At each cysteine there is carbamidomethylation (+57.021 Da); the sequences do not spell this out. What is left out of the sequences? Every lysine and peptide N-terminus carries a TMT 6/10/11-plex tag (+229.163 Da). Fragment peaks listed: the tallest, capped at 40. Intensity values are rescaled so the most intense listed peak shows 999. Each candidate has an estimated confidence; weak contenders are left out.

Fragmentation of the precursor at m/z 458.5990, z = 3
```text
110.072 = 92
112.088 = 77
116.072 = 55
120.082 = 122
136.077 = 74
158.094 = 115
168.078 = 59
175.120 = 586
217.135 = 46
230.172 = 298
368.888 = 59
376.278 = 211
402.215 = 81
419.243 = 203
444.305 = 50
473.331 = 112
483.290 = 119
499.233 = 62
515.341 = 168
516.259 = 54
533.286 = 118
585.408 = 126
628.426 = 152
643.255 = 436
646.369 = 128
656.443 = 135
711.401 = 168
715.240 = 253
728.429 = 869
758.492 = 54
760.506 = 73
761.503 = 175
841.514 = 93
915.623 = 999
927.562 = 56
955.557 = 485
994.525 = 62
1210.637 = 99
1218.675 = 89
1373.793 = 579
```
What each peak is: 112.088 -> imm(R-NH3); 120.082 -> imm(F); 158.094 -> y1-NH3; 175.120 -> y1; 230.172 -> intact tag; 402.215 -> y3-NH3; 419.243 -> y3; 483.290 -> b3-NH3; 516.259 -> y4-NH3; 533.286 -> y4; 646.369 -> y5; 711.401 -> b5-NH3; 728.429 -> b5; 841.514 -> b6; 927.562 -> a7; 955.557 -> b7; 1373.793 -> precursor
Ranking: {"RGGLDINPFR": 0.90}
Chemical formula: C58[13C]4H101N18[15N]O16 | Explained intensity: 53% | Bond coverage: 4 of 9 | Protein: NADPH-dependent 7-cyano-7-deazaguanine reductase (queF, Q0KEJ5) | Precursor neutral mass: 1372.775 Da

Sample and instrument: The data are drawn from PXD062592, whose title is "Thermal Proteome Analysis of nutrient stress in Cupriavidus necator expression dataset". The specimen is from Cupriavidus necator H16. The enzyme used for digestion was trypsin. The mass spectrometer used for acquisition was Q Exactive. Fragment m/z values are singly charged equivalents where a charge could be assigned, and as recorded otherwise.